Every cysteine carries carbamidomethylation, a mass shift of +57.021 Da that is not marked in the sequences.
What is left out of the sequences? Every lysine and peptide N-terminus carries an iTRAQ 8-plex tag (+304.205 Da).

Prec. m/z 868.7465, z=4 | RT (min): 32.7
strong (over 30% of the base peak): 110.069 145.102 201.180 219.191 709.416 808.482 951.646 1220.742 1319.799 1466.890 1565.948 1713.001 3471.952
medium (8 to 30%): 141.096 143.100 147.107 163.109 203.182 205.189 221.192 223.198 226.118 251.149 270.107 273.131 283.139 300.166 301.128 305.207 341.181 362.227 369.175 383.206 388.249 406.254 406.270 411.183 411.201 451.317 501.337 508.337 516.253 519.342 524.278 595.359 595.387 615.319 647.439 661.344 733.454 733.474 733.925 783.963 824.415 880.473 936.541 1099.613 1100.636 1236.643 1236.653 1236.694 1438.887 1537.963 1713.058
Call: TLKPGDVFVFPQGQLHYQVNSGK (high, 99%)
PTMs: only the fixed ones; Formula: C139[13C]21H251N40[15N]3O42; Calculated mass: 3470.9442 Da; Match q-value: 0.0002; Protein: Germin-like protein (Ahy_A09g045604, A0A445BMQ6); Taxon: Arachis hypogaea; Order taken from the database: P4-D6, P11-L15, N20-S21
What each peak is: 451.32 -> y1; 508.34 -> y2; 709.42 -> y4; 808.48 -> y5; 936.54 -> y6; 1099.61 -> y7; 1236.65 -> y8; 880.47 -> y13^2+; 406.25 -> b1; 519.34 -> b2; 951.65 -> b3; 1220.74 -> b6; 1319.80 -> b7; 1466.89 -> b8; 1565.95 -> b9; 1713.00 -> b10; 501.34 -> b2-H2O; 1438.89 -> a8; 3471.95 -> p; 226.12 -> internal PQ; 251.15 -> internal LH; 270.11 -> internal PGD; 283.14 -> internal PQG; 301.13 -> internal HY; 369.18 -> internal PGDV; 524.28 -> internal PQGQL; 661.34 -> internal PQGQLH; 110.07 -> imm(H)

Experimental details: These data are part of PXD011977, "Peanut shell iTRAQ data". The sample material stems from Arachis hypogaea. Sample details: run type: fraction series; material: shell; extract: high-pH reversed-phase peptide fraction; itraq channels: mixed treatment conditions. The digesting enzyme was trypsin. Instrument used: TripleTOF 5600.